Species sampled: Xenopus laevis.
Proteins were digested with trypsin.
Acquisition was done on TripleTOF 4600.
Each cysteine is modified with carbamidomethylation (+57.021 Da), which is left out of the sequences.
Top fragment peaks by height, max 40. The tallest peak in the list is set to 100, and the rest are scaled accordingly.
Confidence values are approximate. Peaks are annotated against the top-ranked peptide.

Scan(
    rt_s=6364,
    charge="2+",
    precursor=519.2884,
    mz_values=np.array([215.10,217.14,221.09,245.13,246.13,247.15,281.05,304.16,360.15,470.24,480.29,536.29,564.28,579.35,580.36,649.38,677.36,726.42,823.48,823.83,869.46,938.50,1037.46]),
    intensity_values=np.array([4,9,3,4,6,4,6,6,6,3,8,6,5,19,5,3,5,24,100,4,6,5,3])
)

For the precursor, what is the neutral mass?
M = (m/z − 1.00728) × 2 = 1036.562 Da.

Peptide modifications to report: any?
No reportable modification.

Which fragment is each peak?
y4 = 480.29 | y5 = 579.35 | y6 = 726.42 | y7 = 823.48 | y8 = 938.50 | int. PFVGY = 564.28

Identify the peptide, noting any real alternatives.
VDPFVGYLK - 0.99

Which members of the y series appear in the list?
y4, y5, y6, y7 and y8.

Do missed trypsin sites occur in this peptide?
No missed cleavages.

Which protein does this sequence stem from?
Large ribosomal subunit protein uL1m (XELAEV_18005868mg, A0A974I3M7), residues 147 to 155; the same sequence is also encoded elsewhere (other genes: 2).

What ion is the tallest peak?
That peak, m/z 823.48, is y7: the last 7 residues (PFVGYLK), charge 1+.